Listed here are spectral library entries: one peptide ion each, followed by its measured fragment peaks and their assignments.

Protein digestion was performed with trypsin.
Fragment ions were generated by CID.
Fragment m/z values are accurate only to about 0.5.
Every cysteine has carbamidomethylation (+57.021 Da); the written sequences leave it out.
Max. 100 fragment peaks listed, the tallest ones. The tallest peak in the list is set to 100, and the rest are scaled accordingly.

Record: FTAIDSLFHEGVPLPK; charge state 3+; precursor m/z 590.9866
176.1:4%
221.1:4% a2
222.0:1%
231.0:2%
232.2:1%
249.0:11% b2
250.0:2%
262.0:2%
285.4:2%
302.0:4%
320.1:2% b3
375.1:2%
401.2:1%
405.1:3%
410.6:1%
421.1:2%
422.0:2%
433.1:1%
454.3:1%
465.5:2%
485.8:2%
501.7:2%
505.0:2%
508.4:1%
517.2:2%
520.0:1%
521.1:5%
522.1:3%
525.2:2%
528.8:1%
529.9:1%
530.9:2%
541.9:2%
545.4:2%
547.8:2%
556.0:1%
561.6:2%
563.0:1%
564.0:1%
565.2:2%
568.6:3%
569.7:2%
570.7:4%
571.6:2%
572.8:3%
573.6:3%
574.3:4%
575.0:2%
576.1:4%
577.0:3%
578.5:4%
579.2:2%
582.0:9%
583.0:4%
584.9:22% precursor-H2O(3+)
585.7:6%
601.5:1%
603.3:1%
610.2:2%
612.0:3%
612.7:3%
651.1:1%
660.1:7%
661.0:5%
662.0:2%
663.4:3%
669.9:22% y12(2+)
670.8:6%
674.0:1%
692.8:1%
694.7:1%
700.3:1%
715.2:2%
718.1:1%
726.3:16% y13(2+)
727.1:7%
727.8:3%
728.8:1%
731.0:1%
733.1:1%
734.3:1%
739.3:1%
745.9:2%
759.2:3%
760.4:1%
762.0:100% y14(2+)
762.9:40%
763.8:6%
765.1:2%
803.6:1%
805.9:1%
812.4:9% y15(2+)
813.2:4%
817.4:3%
818.7:3%
869.0:1%
919.2:2%
1006.2:1%
1010.1:1%
1011.2:2%
Confidence: 99%

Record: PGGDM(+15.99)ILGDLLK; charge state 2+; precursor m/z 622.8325
279.0:13%
282.0:8%
301.1:11%
326.9:30% b4
373.1:22% y3
409.9:12%
428.1:8%
442.0:14%
480.0:12%
524.2:12%
539.3:9%
545.1:26% y5
546.1:9% y5 13C
548.2:10%
549.7:7%
551.2:10%
559.1:8%
560.1:6%
561.1:7%
562.2:7%
569.2:7%
573.1:15%
578.8:7%
581.6:10%
584.1:8%
587.0:16% b6
588.0:13%
590.8:100%
591.9:30%
594.9:7%
598.9:8%
601.1:7%
602.8:7%
603.9:10%
604.9:26%
605.9:20%
607.3:12%
608.5:8%
610.3:15%
611.6:16%
613.2:75%
614.2:60%
615.0:12%
615.9:12%
616.8:12%
649.8:81%
650.9:17%
658.1:27% y6
659.1:9% y6 13C
675.8:11%
682.0:7% b7-H2O
687.3:30%
688.1:12%
700.2:11% b7
703.4:17%
715.2:26%
724.3:7%
730.2:30%
731.0:14%
732.0:9%
733.2:11%
741.2:9%
750.2:9%
755.1:8%
763.2:6%
768.0:7%
771.4:30% y7
772.3:31%
773.3:12%
781.8:22%
782.6:40%
783.4:20%
785.0:9%
788.2:7%
812.3:7%
819.1:7%
820.1:8%
821.5:81%
826.2:15%
854.1:10% b9-H2O
855.2:8%
867.5:22%
868.3:9%
872.0:28% b9
873.1:16% b9 13C
874.1:7%
918.2:20% y8
919.3:13% y8 13C
920.2:10%
921.1:8%
921.9:7%
948.1:10%
949.1:10%
965.0:6%
985.2:7% b10
1002.0:7%
1033.2:9% y9
1034.3:9%
1098.2:17% b11
1147.2:9% y11
Confidence: 99%

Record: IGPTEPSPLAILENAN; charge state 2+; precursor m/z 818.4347
331.1:8%
369.2:5%
427.9:5%
429.1:3%
447.0:10% y4
478.1:29%
479.1:6%
480.1:8% b5-H2O
481.0:5%
498.1:12% b5
499.0:3% b5 13C
560.1:38% y5
561.0:12% y5 13C
577.1:8% b6-H2O
616.3:5%
654.8:3%
655.6:11%
673.1:10% y6
674.1:7%
675.0:3%
678.1:27%
679.1:14%
680.0:3%
682.0:9% b7
709.1:4%
712.0:21%
712.8:3%
744.2:5% y7
745.2:4%
749.8:4%
752.6:100%
753.4:19%
761.2:4% b8-H2O
777.2:13%
778.1:5%
789.1:5%
791.4:3%
792.7:7%
798.2:3%
800.4:7%
801.2:8%
802.0:7%
803.2:6%
804.0:8%
805.9:4%
809.5:14% precursor-H2O(2+)
810.3:10%
842.0:4%
848.1:6%
849.3:5%
860.1:3%
861.3:5%
874.4:3%
885.8:4%
892.2:5% b9
893.2:4%
907.4:4%
941.1:4%
949.3:4%
954.4:13% y9
955.4:8% y9 13C
956.5:3%
959.2:11%
960.2:7%
963.2:10% b10
964.1:11%
965.0:4%
976.2:4%
977.2:5%
978.7:5%
1042.1:3%
1061.1:4%
1076.3:36% b11
1077.3:34%
1078.3:15%
1079.3:4%
1105.3:4%
1112.4:3%
1121.1:3%
1123.8:4%
1138.2:12% y11
1139.2:12%
1140.0:6%
1141.1:5%
1142.2:7%
1159.1:6%
1160.1:3%
1162.3:10%
1163.2:5%
1164.2:4%
1189.3:12% b12
1190.4:8% b12 13C
1191.3:4%
1267.3:10% y12
1268.3:10% y12 13C
1269.2:4%
1309.2:4%
1318.2:3%
1319.3:6%
1320.3:3%
Confidence: 99%

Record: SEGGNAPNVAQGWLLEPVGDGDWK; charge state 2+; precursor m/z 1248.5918
481.0:7%
505.0:7% y4
506.0:6%
511.2:5%
677.0:18% y6
677.9:6% y6 13C
826.1:5% b9
873.1:100% y8
874.2:50% y8 13C
875.2:17%
880.1:5% b10-NH3
897.0:5% b10
984.1:8% y9-H2O
985.2:6%
990.8:12% y18(2+)
991.8:13%
1002.1:30% y9
1003.1:16% y9 13C
1004.1:6%
1005.0:5%
1025.0:6%
1026.4:13% y19(2+)
1027.4:7%
1051.5:5%
1065.3:6% b12-NH3
1083.1:6%
1108.4:5%
1112.0:9% y21(2+)
1115.2:16% y10
1116.1:21%
1118.1:5%
1140.0:8%
1140.9:15%
1141.8:6%
1147.9:7%
1189.3:10%
1194.4:5%
1195.2:8%
1200.4:13%
1201.2:15%
1205.3:9%
1206.2:10%
1210.3:6% y11-H2O
1213.3:11%
1214.2:6%
1215.8:5%
1216.8:6%
1217.7:11%
1218.7:8%
1221.4:11%
1222.4:7%
1224.1:5%
1225.2:7%
1226.3:8%
1227.2:5%
1228.2:24% y11
1229.3:13% y11 13C
1230.3:11%
1231.1:11%
1232.3:11%
1293.6:6%
1301.2:6%
1364.3:8% b14-NH3
1381.1:10%
1382.2:6%
1414.3:5% y12
1415.3:8%
1422.5:13%
1423.5:5%
1471.3:21% y13
1472.3:14% y13 13C
1473.3:6%
1474.3:5%
1477.2:6%
1478.3:10%
1494.3:21% b15
1495.3:19% b15 13C
1496.3:6%
1583.2:8%
1587.9:5%
1589.2:5%
1599.4:8% y14
1600.5:7% y14 13C
1605.1:10%
1606.4:10%
1607.3:17%
1608.2:5%
1623.2:40%
1624.2:49%
1625.3:19%
1626.4:11%
1670.3:8%
1671.3:18%
1672.3:10%
1819.3:8%
1820.4:13%
1980.3:6%
1981.3:15%
1982.4:11%
1992.2:6%
Confidence: 99%